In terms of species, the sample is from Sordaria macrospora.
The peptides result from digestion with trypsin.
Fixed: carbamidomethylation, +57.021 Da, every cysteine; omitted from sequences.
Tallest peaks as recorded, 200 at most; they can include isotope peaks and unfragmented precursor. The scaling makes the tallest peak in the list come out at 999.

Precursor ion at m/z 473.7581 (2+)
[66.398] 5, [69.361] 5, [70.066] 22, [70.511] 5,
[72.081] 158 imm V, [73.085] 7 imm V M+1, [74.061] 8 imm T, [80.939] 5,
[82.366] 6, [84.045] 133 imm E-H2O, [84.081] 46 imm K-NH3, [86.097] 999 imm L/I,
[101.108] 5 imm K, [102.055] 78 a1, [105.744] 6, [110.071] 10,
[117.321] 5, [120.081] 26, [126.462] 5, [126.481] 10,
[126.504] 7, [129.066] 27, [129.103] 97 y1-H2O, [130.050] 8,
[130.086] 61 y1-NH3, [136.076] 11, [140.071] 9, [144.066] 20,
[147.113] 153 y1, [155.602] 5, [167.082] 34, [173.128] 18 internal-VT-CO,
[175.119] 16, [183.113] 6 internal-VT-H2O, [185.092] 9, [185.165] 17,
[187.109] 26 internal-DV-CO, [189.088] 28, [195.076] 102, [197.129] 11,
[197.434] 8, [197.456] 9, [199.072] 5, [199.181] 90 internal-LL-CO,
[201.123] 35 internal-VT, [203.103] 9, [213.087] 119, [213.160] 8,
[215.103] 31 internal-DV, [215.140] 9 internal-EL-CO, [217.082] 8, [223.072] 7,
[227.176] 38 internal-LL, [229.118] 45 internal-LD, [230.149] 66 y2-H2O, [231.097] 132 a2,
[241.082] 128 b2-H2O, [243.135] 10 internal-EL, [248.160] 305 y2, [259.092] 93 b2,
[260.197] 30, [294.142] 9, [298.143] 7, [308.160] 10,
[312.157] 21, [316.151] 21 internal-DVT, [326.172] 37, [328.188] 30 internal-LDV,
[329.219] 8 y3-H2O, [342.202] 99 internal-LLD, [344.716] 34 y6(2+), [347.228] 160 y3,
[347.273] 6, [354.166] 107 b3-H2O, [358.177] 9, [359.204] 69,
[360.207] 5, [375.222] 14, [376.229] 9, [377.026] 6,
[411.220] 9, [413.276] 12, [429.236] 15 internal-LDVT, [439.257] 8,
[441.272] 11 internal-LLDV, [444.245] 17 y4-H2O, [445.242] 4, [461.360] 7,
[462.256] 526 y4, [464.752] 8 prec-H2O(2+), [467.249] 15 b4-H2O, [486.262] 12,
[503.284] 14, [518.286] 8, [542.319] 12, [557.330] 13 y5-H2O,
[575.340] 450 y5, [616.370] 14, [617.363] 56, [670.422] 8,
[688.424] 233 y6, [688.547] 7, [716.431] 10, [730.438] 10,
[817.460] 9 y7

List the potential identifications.
EELLDVTK
Certainty: very strong

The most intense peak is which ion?
You are looking at imm L/I at m/z 86.097, which corresponds to the immonium ion of leucine or isoleucine.

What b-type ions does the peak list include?
b2.

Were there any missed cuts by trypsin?
The peptide contains none.

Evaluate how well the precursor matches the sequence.
That is an error of -0.2 ppm, since the calculated m/z is 473.7582.